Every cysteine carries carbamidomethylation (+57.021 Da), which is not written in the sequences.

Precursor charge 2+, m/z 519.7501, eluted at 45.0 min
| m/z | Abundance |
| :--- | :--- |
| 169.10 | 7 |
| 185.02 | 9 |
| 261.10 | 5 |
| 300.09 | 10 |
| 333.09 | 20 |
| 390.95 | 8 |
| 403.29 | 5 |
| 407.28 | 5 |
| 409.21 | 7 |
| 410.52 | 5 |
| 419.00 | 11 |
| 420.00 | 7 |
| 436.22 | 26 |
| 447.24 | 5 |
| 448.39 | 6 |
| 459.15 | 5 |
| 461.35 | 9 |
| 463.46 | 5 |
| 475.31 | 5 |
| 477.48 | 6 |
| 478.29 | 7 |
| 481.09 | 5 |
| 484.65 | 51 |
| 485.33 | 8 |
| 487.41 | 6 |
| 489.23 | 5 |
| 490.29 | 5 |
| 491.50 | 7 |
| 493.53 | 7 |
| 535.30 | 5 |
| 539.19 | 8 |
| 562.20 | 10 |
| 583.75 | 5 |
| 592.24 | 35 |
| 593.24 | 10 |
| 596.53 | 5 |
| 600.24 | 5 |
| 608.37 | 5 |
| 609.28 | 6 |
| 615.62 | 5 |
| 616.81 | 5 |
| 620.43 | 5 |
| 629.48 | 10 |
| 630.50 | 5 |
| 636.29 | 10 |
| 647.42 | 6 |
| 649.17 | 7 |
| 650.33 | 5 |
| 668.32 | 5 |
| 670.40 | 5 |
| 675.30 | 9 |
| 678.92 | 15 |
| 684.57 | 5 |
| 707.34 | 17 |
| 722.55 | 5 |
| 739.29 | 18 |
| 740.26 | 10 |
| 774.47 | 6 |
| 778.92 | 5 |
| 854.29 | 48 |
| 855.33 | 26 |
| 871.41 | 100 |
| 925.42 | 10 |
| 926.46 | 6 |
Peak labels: y4 = 535.30 | y5 = 592.24 | y6 = 739.29 | y7 = 854.29 | y8 = 925.42 | b2 = 185.02 | b3 = 300.09 | b4 = 447.24 | y5 iso1 = 593.24 | y6 iso1 = 740.26 | y7 iso1 = 855.33 | y8 iso1 = 926.46
Candidate: LADFGS(fo)CLK, probability 85%; something unlisted, probability 15%
PTMs: formylation on S6 | Molecular formula: C45H71N11O15S | Residues whose order the peaks leave open: S6-K9

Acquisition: The study's record names Mus musculus and Rattus norvegicus. Sample details: material: brain membrane fraction; genotype: NRX3 knockout; treatment: affinity purification with anti-NRX3; method: Orbitrap Elite, CID top10. Enzymatic digestion was performed using trypsin. Ions fragmented via CID. Expect fragment mass errors of up to 0.5 m/z.